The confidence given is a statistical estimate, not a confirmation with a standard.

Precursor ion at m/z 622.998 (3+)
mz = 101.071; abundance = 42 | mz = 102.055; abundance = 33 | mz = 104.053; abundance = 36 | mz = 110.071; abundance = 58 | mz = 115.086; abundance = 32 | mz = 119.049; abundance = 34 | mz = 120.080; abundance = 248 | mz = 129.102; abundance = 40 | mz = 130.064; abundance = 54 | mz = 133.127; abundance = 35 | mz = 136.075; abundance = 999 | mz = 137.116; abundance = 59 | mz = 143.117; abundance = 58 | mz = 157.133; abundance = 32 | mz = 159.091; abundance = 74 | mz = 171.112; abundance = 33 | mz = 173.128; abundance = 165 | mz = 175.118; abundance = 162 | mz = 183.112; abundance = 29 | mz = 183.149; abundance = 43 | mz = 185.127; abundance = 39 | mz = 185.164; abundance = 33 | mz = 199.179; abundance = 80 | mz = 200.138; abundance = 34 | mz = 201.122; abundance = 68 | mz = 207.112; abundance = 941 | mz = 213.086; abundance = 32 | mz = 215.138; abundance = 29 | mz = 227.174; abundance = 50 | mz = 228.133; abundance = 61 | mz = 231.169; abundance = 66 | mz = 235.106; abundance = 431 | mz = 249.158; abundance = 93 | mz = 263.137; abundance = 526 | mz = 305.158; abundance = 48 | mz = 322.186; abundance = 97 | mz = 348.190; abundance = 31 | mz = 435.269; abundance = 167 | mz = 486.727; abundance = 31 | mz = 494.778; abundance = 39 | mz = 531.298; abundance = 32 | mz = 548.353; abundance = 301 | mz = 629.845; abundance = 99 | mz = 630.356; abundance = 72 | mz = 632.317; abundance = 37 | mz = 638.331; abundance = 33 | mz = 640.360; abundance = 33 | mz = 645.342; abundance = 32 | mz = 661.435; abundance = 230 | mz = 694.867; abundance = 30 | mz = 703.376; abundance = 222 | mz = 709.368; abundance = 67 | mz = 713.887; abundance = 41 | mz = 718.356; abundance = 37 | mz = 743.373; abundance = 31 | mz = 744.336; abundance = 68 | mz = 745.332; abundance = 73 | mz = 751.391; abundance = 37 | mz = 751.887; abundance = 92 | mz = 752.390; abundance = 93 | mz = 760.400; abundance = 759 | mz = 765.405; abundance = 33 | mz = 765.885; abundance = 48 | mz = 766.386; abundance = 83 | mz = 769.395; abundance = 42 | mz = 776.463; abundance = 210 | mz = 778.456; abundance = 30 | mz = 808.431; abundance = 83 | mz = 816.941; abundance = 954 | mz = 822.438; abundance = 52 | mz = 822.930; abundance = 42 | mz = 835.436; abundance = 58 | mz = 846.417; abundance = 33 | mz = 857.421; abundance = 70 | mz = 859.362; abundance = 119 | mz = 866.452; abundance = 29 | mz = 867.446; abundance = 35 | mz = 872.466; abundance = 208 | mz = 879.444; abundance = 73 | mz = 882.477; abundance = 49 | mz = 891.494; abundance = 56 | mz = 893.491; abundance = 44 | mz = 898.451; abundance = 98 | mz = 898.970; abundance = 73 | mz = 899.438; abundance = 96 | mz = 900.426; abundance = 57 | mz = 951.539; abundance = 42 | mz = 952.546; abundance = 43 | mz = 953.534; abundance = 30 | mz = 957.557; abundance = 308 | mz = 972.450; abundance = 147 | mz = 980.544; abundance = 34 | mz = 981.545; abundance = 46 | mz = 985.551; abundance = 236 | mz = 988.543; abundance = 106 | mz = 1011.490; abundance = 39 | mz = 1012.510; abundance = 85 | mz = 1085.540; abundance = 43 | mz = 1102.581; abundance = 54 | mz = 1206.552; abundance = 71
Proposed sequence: AYINFRNPDDILLFR, almost certain
Calculated mass: 1865.9788 Da
Backbone bonds with an ion: 13 of 14
From protein: Regulator of nonsense transcripts 3A (UPF3A, Q9H1J1)
Protein's organism: Homo sapiens
Peak labels:
136.075  immonium Y
816.941  y13²⁺
207.112  a2
760.400  y12²⁺
235.106  b2
548.353  y4
120.080  immonium F
661.435  y5
703.376  y11²⁺
776.463  y6
435.269  y3
175.118  y1
988.543  y8
629.845  y10²⁺
322.186  y2
752.390  y12-NH3²⁺ isotope
751.887  y12-NH3²⁺
808.431  y13-NH3²⁺
199.179  internal IL-CO
879.444  b7
1206.552  b10
228.133  internal IN
891.494  y7
1102.581  y9
227.174  internal IL
305.158  y2-NH3
494.778  y8²⁺
751.391  y12-H2O²⁺
200.138  internal IN-CO
765.405  b6
531.298  internal INFR
213.086  internal PD
348.190  b3
694.867  y11-NH3²⁺

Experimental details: The sample is from Homo sapiens. The sample: extract: whole proteome; method: triplex SILAC (light/medium/heavy), basic reversed-phase fractionation, Q Exactive; silac mix: light lenalidomide 1 uM, medium lenalidomide 10 uM, heavy DMSO; fraction: 23. Cleavage enzyme: trypsin. For these spectra the fragmentation method was HCD.